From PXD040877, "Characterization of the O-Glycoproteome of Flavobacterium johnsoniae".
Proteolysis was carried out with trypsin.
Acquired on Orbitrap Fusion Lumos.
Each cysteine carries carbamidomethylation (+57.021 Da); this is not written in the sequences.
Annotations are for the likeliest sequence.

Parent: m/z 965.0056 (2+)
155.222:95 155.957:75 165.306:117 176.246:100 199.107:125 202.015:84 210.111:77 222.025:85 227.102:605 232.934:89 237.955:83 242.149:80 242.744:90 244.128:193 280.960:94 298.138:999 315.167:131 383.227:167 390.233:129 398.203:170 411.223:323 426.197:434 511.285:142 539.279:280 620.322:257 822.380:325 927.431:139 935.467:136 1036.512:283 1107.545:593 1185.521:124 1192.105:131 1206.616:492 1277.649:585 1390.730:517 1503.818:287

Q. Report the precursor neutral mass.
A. Neutral mass = 2 × (m/z − 1.00728) = 1927.997 Da.

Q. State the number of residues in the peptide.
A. 19 residues.

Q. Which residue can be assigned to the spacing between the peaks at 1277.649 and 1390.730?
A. A residue mass of 113.084, that of leucine or isoleucine (L/I), matches the observed gap of 113.081.

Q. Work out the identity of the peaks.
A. 390.233 -> y3 +KDK; 620.322 -> y5 +TE; 822.380 -> y7 +SD; 935.467 -> y8 +L; 1036.512 -> y9 +T; 1107.545 -> y10 +A; 1206.616 -> y11 +V; 1277.649 -> y12 +A; 1390.730 -> y13 +L; 1503.818 -> y14 +I; 426.197 -> b5; 539.279 -> b6 +I; 244.128 -> y2-H2O; 398.203 -> a5; 511.285 -> a6; 199.107 -> internal PE-CO; 227.102 -> internal PE; 242.149 -> internal AVA; 298.138 -> internal APE; 411.223 -> internal PEAI

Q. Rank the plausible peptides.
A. GAPEAILAVATLSDTEKDK, 0.99

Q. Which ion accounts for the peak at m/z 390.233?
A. Peak m/z 390.233 -> y3: the last 3 residues (KDK), charge 1+.

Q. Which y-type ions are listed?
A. y3, y5, y7, y8, y9, y10, y11, y12, y13 and y14.

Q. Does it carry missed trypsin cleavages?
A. 1, C-terminal to K17.

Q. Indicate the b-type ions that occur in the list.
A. b5 and b6.